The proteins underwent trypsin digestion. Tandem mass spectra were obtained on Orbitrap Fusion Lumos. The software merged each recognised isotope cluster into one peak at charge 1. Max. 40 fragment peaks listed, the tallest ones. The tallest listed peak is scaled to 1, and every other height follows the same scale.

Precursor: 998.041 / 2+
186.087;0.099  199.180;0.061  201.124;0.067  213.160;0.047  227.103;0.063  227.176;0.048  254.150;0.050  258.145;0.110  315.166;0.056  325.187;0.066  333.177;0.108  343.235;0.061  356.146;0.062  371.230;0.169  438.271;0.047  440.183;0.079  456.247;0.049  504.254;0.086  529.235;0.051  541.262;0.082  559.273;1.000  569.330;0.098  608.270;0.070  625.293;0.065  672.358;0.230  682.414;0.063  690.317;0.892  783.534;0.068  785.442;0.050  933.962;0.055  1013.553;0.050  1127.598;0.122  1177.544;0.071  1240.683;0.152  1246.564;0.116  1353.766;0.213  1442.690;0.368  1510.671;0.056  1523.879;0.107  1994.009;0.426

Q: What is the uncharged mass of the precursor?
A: 1994.067 Da, where the mass equals 2 times (m/z − 1.00728).

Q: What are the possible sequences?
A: ANANTGILLNDLLLPEEGK
Probability correct: 99%

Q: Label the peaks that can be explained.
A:
mz,ion
186.087,b2+
199.180,int IL-CO
227.103,int PE
227.176,int IL
315.166,y3-H2O+
333.177,y3+
356.146,int PEE
456.247,int LLND
529.235,b6+
541.262,y5-H2O+
559.273,y5+
625.293,b7-NH3+
672.358,y6+
785.442,y7+
1013.553,y9+
1127.598,y10+
1240.683,y11+
1353.766,y12+
1523.879,y14+

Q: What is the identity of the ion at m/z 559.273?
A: That's y5+ at m/z 559.273, in other words the last 5 residues (PEEGK), charge 1+.

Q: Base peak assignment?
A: That peak, m/z 559.273, is y5+: the last 5 residues (PEEGK), charge 1+.

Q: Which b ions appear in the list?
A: b2 and b6.